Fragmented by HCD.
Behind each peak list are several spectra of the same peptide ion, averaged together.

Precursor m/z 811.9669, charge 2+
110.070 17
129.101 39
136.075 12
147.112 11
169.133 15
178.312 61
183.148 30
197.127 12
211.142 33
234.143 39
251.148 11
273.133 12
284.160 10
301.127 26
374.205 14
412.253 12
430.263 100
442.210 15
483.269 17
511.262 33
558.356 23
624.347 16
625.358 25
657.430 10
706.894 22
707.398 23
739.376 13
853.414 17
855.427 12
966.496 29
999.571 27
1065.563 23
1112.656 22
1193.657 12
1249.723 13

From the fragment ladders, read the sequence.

From precursor m/z 811.9669 and charge 2+, the neutral mass comes to 1621.919 Da.

Series: y; read from: C-terminus; start: water plus a proton (19.018):
y1 147.112: +128.094 = K
y2 234.143: +87.031 = S
y4 430.263: +196.120 = a gap (could be P + V, in either order)
y5 558.356: +128.093 = K
y6 657.430: +99.074 = V
y 999.571: +342.141 = a gap that this step does not resolve
y 1112.656: +113.085 = L/I
y 1249.723: +137.067 = H
Difference between MH+ and the last y ion: 373.20 = a gap that this step does not resolve

In the b series, reading runs from the N-terminus and begins at a proton (1.007):
b2 211.142: +210.135 = a gap (could be L/I + P, in either order)
b3 374.205: +163.063 = Y
b4 511.262: +137.057 = H
b5 624.347: +113.085 = L/I
b6 739.376: +115.029 = D
b7 853.414: +114.038 = N
b8 966.496: +113.082 = L/I
b9 1065.563: +99.067 = V
b10 1193.657: +128.094 = K

Combined: <gap 210.135>YHLDNLVK<gap 196.120>SK. These steps give only the mass of each gap. I and L are not distinguished.

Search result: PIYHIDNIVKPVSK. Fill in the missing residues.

210.135: PI, 210.137 by calculation
196.120: PV, 196.121 by calculation
The peptide's calculated mass is 1621.919 Da.

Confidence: confident, 99%
What each peak is: y(1) 147.112; y(2) 234.143; y(4) 430.263; y(5) 558.356; y(6) 657.430; y(9) 999.571; y(10) 1112.656; y(11) 1249.723; y(11)²⁺ 625.358; y(12)²⁺ 706.894; b(2) 211.142; b(3) 374.205; b(4) 511.262; b(5) 624.347; b(6) 739.376; b(7) 853.414; b(8) 966.496; b(9) 1065.563; b(10) 1193.657; y(1)-H2O 129.101; y(4)-H2O 412.253; a(2) 183.148; a(4) 483.269; internal-PV-CO 169.133; internal-PV 197.127; internal-HI 251.148; internal-YH-CO 273.133; internal-PVS 284.160; internal-YH 301.127; H immonium 110.070; Y immonium 136.075; y(12)²⁺ 13C 707.398